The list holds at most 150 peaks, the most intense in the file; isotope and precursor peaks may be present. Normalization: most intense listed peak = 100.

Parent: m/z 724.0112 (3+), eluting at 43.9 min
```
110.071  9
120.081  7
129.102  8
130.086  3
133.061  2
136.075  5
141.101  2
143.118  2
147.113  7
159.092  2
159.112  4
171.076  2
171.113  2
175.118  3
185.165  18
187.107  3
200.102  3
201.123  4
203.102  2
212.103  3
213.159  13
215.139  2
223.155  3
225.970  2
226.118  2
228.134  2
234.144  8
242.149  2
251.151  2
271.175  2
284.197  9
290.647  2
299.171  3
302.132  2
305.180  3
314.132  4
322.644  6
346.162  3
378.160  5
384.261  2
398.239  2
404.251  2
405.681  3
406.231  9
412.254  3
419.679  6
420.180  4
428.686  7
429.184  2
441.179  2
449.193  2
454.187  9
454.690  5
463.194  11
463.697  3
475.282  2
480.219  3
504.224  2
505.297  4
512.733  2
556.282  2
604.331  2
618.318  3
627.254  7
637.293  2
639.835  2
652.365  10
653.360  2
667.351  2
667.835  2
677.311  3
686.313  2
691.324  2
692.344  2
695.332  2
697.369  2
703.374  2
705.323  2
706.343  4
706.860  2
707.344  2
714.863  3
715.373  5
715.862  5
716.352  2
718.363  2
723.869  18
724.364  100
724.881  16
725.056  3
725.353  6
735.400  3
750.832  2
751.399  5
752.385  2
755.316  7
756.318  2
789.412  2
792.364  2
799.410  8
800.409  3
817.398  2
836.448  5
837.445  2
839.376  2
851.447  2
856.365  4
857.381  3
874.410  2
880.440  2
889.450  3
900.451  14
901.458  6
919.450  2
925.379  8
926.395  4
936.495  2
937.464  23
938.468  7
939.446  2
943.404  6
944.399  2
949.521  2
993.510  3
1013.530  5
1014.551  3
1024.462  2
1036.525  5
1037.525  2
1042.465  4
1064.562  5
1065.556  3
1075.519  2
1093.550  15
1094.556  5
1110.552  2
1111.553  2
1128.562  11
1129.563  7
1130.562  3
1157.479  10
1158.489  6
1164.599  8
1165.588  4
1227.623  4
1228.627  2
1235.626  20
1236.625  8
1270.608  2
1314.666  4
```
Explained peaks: 147.113 [y1], 234.144 [y2], 305.180 [y3], 406.231 [y4], 505.297 [y5], 652.365 [y6], 799.410 [y7], 900.451 [y8], 1013.530 [y9], 1128.562 [y10], 1227.623 [y11], 1314.666 [y12], 251.151 [b2], 480.219 [b4], 627.254 [b5], 314.132 [b5^2+], 755.316 [b6], 378.160 [b6^2+], 856.365 [b7], 428.686 [b7^2+], 943.404 [b8], 1042.465 [b9], 1157.479 [b10], 686.313 [b12^2+], 129.102 [y1-H2O], 130.086 [y1-NH3], 735.400 [y7-CH4SO], 836.448 [y8-CH4SO], 1064.562 [y10-CH4SO], 1110.552 [y10-H2O], 1111.553 [y10-NH3], 463.194 [b4-NH3], 792.364 [b7-CH4SO], 419.679 [b7-H2O^2+], 925.379 [b8-H2O], 1024.462 [b9-H2O], 512.733 [b9-H2O^2+], 677.311 [b12-H2O^2+], 750.832 [b13-H2O^2+], 223.155 [a2], 159.112 [internal SV-CO], 187.107 [internal SV], 201.123 [internal VT], 215.139 [internal LT], 228.134 [internal IN], 302.132 [internal SVD], 110.071 [Imm-H], 120.081 [Imm-F], 420.180 [b7-H2O^2+ 13C], 429.184 [b7^2+ 13C], 756.318 [b6 13C], 800.409 [y7 13C], 837.445 [y8-CH4SO 13C], 901.458 [y8 13C], 944.399 [b8 13C], 1065.556 [y10-CH4SO 13C], 1129.563 [y10 13C], 1130.562 [y10 13C2], 1158.489 [b10 13C], 1228.627 [y11 13C]
Best candidate: HINDM(ox)QTSVDLTM(ox)FVTASK
Probability correct: 0.99
PTMs: oxidation on M5 and oxidation on M13
Molecular formula: C91H148N24O33S2
Error: +1.6 ppm
Organism: Scophthalmus maximus
Precursor neutral mass: 2169.012 Da
Order not fixed by the main ion series: H1-I2, N3-D4

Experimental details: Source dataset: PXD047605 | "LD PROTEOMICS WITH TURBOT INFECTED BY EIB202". Biological source: Scophthalmus maximus. Conditions of this sample: material: liver lipid droplets; time: 48 hours post-injection; treatment: PBS injection (control). Peptides were generated by digestion with trypsin. The spectra come from Q Exactive HF, and fragmentation was by HCD.